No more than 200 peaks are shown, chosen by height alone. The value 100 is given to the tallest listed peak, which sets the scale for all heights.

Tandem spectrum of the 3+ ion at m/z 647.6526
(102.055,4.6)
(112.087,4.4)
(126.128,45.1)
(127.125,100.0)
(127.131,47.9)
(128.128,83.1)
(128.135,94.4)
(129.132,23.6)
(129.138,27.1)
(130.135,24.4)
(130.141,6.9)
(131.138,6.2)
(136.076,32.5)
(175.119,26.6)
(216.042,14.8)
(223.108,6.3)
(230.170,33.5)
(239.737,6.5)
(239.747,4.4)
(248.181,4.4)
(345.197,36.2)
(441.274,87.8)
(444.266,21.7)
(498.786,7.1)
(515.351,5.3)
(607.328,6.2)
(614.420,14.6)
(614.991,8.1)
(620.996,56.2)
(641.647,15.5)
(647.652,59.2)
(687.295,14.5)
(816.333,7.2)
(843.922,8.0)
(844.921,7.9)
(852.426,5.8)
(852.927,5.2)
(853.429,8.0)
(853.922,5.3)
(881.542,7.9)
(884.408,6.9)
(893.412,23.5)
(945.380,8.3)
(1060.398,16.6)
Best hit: [TMT6plex]-DVY[Phospho]EEDSYVK[TMT6plex]R 99%
PTMs: a TMT 6/10/11-plex tag on the N-terminus, phosphorylation on Y3 and a TMT 6/10/11-plex tag on K10 | Elemental formula: C77[13C]8H132N17[15N]2O30P | Calculated monoisotopic mass: 1939.9334 Da | Mass error: +1.3 ppm | Matched intensity: 85% | Cleavages seen: 7 of 10 | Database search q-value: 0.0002 | Neutral mass: 1939.936 Da | Residues whose order the peaks leave open: S7-K10
Fragment annotation:
102.055: E immonium
112.087: R-NH3 immonium
126.128: tag reporter
127.125: tag reporter
127.131: tag reporter
128.128: tag reporter
128.135: tag reporter
129.132: tag reporter
129.138: tag reporter
130.135: tag reporter
130.141: tag reporter
131.138: tag reporter
136.076: Y immonium
175.119: y1
216.042: Y(ph) immonium
230.170: whole tag
345.197: b1
441.274: y5^2
444.266: b2
498.786: y6^2
515.351: y2-NH3
614.420: y3-NH3
614.991: precursor-H3PO4^3
641.647: precursor-H2O^3
647.652: precursor^3
687.295: b3
816.333: b4
881.542: y5
945.380: b5
1060.398: b6

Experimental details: Species: Homo sapiens. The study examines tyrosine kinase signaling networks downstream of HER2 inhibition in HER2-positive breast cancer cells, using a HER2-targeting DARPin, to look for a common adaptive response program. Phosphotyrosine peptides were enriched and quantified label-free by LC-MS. The sample: material: epithelial cells; health: HER2-positive breast cancer; extract: phosphotyrosine immunoprecipitation and IMAC phosphopeptide enrichment. Enzyme: trypsin. Setup: Q Exactive, HCD.